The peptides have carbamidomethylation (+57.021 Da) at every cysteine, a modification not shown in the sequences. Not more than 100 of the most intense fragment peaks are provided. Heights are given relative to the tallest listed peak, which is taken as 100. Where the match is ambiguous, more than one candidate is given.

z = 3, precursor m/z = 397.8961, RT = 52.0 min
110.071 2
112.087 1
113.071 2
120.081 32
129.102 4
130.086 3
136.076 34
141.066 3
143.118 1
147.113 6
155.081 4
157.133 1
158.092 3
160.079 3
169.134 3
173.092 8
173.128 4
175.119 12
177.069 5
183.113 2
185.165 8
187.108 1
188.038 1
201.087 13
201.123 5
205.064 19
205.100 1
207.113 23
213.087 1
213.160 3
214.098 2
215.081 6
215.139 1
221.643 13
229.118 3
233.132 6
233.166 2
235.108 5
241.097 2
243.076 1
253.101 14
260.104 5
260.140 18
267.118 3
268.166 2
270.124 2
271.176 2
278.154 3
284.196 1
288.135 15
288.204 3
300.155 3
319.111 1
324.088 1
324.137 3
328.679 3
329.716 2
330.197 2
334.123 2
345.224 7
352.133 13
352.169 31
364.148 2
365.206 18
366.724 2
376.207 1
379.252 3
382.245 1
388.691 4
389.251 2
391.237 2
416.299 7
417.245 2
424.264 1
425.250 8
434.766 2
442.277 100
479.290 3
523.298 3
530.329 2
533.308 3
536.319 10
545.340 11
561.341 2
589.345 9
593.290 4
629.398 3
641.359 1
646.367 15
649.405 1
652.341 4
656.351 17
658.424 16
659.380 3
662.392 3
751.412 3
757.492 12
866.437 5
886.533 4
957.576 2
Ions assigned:
147.113  y1
416.299  y3
545.340  y4
658.424  y5
329.716  y5^2
757.492  y6
379.252  y6^2
886.533  y7
957.576  y8
479.290  y8^2
235.108  b2
129.102  y1-18
130.086  y1-17
434.766  y7-18^2
288.135  b3-18
207.113  a2
300.155  internal AEV
364.148  internal YAE
112.087  immonium R-17
136.076  immonium Y
Rank 1: AYAEVLELRK 0.99
Modified residues: none; Molecular formula: C54H90N14O16; Cleavages seen: 7 of 9; Species: Dehalobacter restrictus
Likely also present: M[+15.9949]GFPGLR/2 at m/z 397.21, with y1 175.119, b2 205.064, y2 288.204, y3 345.224, b3 352.133, y4 442.277, y5 589.345, y6 646.367

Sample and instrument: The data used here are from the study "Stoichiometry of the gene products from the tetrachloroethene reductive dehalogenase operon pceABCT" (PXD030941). The sample was obtained from Dehalobacter restrictus. Digested with trypsin. Acquisition details: instrument Orbitrap Exploris 480, fragmentation HCD.